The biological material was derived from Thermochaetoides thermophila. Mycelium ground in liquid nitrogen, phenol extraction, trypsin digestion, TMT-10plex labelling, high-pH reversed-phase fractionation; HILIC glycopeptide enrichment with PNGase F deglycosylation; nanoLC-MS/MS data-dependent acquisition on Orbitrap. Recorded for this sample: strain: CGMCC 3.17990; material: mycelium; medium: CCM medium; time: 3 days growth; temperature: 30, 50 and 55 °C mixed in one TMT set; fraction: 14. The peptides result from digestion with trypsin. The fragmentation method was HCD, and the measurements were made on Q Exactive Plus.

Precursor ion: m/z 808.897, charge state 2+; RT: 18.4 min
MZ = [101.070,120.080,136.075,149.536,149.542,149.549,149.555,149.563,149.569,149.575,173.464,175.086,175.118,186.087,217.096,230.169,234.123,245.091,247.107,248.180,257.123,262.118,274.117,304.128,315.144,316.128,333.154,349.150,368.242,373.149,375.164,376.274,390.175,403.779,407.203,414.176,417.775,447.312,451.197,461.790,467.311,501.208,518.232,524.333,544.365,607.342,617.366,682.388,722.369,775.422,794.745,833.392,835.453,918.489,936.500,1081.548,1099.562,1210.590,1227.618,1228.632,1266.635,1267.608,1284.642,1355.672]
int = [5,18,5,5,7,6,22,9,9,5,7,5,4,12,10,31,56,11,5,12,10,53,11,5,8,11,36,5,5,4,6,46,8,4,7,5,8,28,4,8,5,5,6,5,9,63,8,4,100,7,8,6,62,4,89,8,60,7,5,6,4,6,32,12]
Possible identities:
1. NFAGQYTIDC[Carbamidomethyl]AK[TMT6plex], 99%
Molecular formula: C68[13C]4H110N17[15N]O22S; Monoisotopic mass: 1615.7867 Da; Species: Chaetomium thermophilum; Residues the ladder does not order: N1-F2
Annotation:
- 376.274: y(1)
- 447.312: y(2)
- 607.342: y(3)
- 722.369: y(4)
- 835.453: y(5)
- 936.500: y(6)
- 1099.562: y(7)
- 1227.618: y(8)
- 1284.642: y(9)
- 1355.672: y(10)
- 262.118: b(2)
- 333.154: b(3)
- 390.175: b(4)
- 518.232: b(5)
- 918.489: y(6)-H2O
- 1081.548: y(7)-H2O
- 1210.590: y(8)-NH3
- 1266.635: y(9)-H2O
- 1267.608: y(9)-NH3
- 245.091: b(2)-NH3
- 315.144: b(3)-H2O
- 316.128: b(3)-NH3
- 373.149: b(4)-NH3
- 501.208: b(5)-NH3
- 234.123: a(2)
- 186.087: internal GQ
- 257.123: internal AGQ
- 349.150: internal GQY
- 101.070: imm. Q
- 120.080: imm. F
- 136.075: imm. Y
- 230.169: tag ion
- 1228.632: y(8) 13C